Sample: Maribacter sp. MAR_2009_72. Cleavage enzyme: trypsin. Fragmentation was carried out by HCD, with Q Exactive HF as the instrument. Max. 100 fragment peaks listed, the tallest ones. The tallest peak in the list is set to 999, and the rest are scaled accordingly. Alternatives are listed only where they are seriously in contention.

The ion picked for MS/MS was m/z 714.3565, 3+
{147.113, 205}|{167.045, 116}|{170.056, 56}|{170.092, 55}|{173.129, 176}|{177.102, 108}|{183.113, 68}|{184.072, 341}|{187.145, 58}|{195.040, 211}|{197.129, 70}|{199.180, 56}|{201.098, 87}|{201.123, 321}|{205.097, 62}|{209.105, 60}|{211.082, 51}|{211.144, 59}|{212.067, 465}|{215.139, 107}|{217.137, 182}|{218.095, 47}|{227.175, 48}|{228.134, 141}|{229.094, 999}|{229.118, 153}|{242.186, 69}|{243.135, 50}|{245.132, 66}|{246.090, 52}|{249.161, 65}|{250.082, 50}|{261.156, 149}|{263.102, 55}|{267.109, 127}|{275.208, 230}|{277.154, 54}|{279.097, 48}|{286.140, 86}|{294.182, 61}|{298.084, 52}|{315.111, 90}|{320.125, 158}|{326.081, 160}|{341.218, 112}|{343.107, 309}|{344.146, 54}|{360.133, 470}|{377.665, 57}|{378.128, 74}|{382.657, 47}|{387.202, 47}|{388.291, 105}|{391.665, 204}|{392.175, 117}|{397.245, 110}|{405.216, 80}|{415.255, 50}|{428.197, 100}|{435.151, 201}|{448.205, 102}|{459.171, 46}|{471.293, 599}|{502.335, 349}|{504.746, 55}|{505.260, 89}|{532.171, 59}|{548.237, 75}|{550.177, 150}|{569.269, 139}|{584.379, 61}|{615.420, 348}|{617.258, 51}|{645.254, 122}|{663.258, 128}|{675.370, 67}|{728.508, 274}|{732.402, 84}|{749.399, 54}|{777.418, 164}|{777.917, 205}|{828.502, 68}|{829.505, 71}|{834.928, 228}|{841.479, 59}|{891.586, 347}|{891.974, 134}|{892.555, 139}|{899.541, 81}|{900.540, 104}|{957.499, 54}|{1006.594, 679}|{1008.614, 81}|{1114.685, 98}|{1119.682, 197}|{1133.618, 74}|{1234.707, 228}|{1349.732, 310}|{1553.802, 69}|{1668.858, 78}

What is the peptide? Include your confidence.
#1 NNMLN[+0.9840]GFDDIDYLLNIKK (95%)

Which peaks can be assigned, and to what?
* 147.113 = y1
* 275.208 = y2
* 388.291 = y3
* 502.335 = y4
* 615.420 = y5
* 728.508 = y6
* 1006.594 = y8
* 1119.682 = y9
* 1234.707 = y10
* 1349.732 = y11
* 675.370 = y11(2+)
* 777.418 = y13(2+)
* 1668.858 = y14
* 834.928 = y14(2+)
* 229.094 = b2
* 360.133 = b3
* 211.082 = b2-H2O
* 212.067 = b2-NH3
* 343.107 = b3-NH3
* 201.098 = a2
* 177.102 = internal-GF-CO
* 199.180 = internal-LL-CO
* 201.123 = internal-LN[+0.9840]-CO
* 205.097 = internal-GF
* 217.137 = internal-ML-CO
* 218.095 = internal-NM-CO
* 227.175 = internal-LL
* 228.134 = internal-LN
* 229.118 = internal-LN[+0.9840]
* 242.186 = internal-IK
* 245.132 = internal-ML
* 246.090 = internal-NM
* 249.161 = internal-YL-CO
* 263.102 = internal-FD
* 277.154 = internal-YL
* 279.097 = internal-DY
* 286.140 = internal-LN[+0.9840]G
* 320.125 = internal-N[+0.9840]GF
* 341.218 = internal-LLN
* 344.146 = internal-DDI
* 378.128 = internal-FDD
* 435.151 = internal-N[+0.9840]GFD
* 459.171 = internal-DDID
* 777.917 = y13(2+) isotope

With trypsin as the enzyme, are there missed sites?
Yes; the enzyme missed 1, after K17.

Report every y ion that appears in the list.
y1, y2, y3, y4, y5, y6, y8, y9, y10, y11, y13 and y14.

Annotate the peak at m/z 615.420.
It is y5 at m/z 615.420: the last 5 residues (LNIKK), charge 1+.

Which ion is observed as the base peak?
The m/z 229.094 peak is b2, meaning the first 2 residues (NN), charge 1+.